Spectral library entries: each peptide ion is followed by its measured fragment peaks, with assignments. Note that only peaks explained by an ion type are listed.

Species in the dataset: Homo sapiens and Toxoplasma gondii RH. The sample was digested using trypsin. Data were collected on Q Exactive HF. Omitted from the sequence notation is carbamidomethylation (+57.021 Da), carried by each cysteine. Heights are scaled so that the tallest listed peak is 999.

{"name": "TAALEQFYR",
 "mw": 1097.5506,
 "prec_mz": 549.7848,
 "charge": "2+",
 "mz": [136.076, 145.098, 173.093, 175.119, 244.130, 321.155, 338.184, 468.229, 485.254, 596.281, 613.311, 724.345, 742.352, 855.438, 926.473, 997.509],
 "intensity": [104, 59, 63, 29, 53, 14, 12, 24, 72, 47, 240, 58, 692, 645, 999, 172],
 "label": ["imm Y", "a2+", "b2+", "y1+", "b3+", "y2-NH3+", "y2+", "y3-NH3+", "y3+", "y4-NH3+", "y4+", "y5-H2O+", "y5+", "y6+", "y7+", "y8+"]}
Reliability: 0.99